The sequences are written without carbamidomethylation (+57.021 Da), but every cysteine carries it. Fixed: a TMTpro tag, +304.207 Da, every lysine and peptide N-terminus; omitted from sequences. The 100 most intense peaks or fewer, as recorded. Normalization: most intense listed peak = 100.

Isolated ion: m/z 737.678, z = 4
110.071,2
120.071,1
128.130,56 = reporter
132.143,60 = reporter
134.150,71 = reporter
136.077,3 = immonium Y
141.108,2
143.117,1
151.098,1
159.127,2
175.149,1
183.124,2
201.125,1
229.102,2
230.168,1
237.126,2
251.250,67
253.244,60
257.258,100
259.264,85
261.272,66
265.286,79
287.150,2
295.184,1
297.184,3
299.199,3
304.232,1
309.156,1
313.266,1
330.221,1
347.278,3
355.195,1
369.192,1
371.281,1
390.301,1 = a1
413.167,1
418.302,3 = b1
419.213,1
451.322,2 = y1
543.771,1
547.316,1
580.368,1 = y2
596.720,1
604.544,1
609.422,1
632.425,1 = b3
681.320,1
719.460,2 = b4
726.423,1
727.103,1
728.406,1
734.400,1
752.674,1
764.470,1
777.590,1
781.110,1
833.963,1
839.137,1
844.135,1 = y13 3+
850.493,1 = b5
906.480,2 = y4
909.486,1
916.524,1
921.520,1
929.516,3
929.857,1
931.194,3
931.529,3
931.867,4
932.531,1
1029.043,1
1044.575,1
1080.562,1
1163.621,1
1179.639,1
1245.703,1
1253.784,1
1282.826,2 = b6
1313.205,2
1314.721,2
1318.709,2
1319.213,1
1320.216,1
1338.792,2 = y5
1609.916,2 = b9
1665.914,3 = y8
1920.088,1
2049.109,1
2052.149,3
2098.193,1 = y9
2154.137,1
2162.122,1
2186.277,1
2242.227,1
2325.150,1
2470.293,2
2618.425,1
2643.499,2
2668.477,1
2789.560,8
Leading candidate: LTLSMKPDDKYYEK
Conf.: 0.90
Lower-ranked matches: none
Mods: only the fixed ones
Monoisotopic mass: 2946.6883 Da
Measured neutral mass: 2946.683 Da
Residues the ladder does not order: T2-L3, P7-D9

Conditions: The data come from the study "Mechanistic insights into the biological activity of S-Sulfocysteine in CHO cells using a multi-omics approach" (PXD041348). Material from Cricetulus griseus was analysed. Sample conditions: run type: fraction series; strain: CHO-K1 GS; material: cells; extract: tryptic peptides, high pH reversed-phase fraction; fraction: fraction 4. Enzyme: trypsin. The data come from timsTOF Pro.